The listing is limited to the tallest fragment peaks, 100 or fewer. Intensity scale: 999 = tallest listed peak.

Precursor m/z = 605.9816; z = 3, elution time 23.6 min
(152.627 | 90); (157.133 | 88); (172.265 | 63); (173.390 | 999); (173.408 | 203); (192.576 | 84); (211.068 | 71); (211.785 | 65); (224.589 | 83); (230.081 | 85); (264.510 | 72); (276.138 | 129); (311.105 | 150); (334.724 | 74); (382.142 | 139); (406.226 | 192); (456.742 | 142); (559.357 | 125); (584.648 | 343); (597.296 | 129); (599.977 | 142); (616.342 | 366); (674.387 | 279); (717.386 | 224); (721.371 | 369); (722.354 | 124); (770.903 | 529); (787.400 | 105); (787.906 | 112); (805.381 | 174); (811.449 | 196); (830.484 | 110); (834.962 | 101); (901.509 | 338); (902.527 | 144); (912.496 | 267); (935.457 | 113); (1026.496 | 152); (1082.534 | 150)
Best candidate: M[Oxidation]KVDESVVTHDAVLTR
Certainty: 99%
Molecular formula: C76H130N22O27S
Intensity explained: 41%
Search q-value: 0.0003
Species: Ferrimicrobium acidiphilum
Neutral mass: 1814.923 Da
Fragment assignments:
276.14,b2
406.23,y7(2+)
456.74,y8(2+)
559.36,y5
584.65,parent-CH4SO(3+)
599.98,parent-H2O(3+)
674.39,y6
721.37,y13(2+)
770.90,y14(2+)
805.38,b7
811.45,y7
834.96,y15(2+)
912.50,y8

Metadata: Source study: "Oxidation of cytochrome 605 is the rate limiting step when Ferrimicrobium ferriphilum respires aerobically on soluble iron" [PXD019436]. Species sampled: Ferrimicrobium acidiphilum DSM 19497. Cells lysed in 1% SDS with sonication, reduced with TCEP, alkylated with iodoacetamide, chloroform-methanol precipitated, trypsin digested, SepPak cleaned, basic reverse phase fractionated into 12 fractions; nano C18 LC on Orbitrap Fusion, DDA HCD. Sample details: run type: fraction series; strain: DSM 19497; material: cells; fraction: basic reverse phase fraction 07. Proteolysis was carried out with trypsin. Data were collected with HCD fragmentation on Orbitrap Fusion.